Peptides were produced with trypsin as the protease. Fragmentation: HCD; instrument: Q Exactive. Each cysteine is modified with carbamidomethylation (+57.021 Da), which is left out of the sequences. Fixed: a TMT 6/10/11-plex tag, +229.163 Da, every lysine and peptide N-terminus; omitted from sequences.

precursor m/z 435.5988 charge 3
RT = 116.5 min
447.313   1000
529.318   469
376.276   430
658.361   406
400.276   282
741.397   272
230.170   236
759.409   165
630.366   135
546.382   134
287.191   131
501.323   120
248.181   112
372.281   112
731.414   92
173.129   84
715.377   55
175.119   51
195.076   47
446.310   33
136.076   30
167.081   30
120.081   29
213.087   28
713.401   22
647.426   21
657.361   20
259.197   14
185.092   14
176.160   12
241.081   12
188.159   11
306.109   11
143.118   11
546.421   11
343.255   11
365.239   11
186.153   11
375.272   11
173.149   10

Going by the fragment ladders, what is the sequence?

A precursor at m/z 435.5988 with charge 3+ means a neutral mass of 1303.775 Da.

y series (read from the C-terminus; start 19.018, water plus a proton):
y1 376.276: +357.258 = K(+229.16)
y2 447.313: +71.037 = A
y3 546.382: +99.069 = V
y4 647.426: +101.044 = T
MH+ exceeds the last y ion by 657.36, corresponding to a gap, left open

We read the b series from the N-terminus, starting from a proton (1.007):
b1 287.191: +286.184 = G with the terminal +229.16
b2 400.276: +113.085 = L/I
b3 529.318: +129.042 = E
b4 658.361: +129.043 = E
b5 759.409: +101.048 = T
What remains between the final b ion and the whole peptide (MH+, less water)? 527.36 = a gap, left open

The sequence assigned to this spectrum is GLEETVAK, and its computed mass is 1303.775 Da. The mass differences alone cannot distinguish L from I.

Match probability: 99%
Annotation:
230.170	whole tag
259.197	a1
287.191	b1
372.281	a2
376.276	y1
400.276	b2
447.313	y2
501.323	a3
529.318	b3
546.382	y3
630.366	a4
647.426	y4
658.361	b4
731.414	a5
741.397	b5-H2O
759.409	b5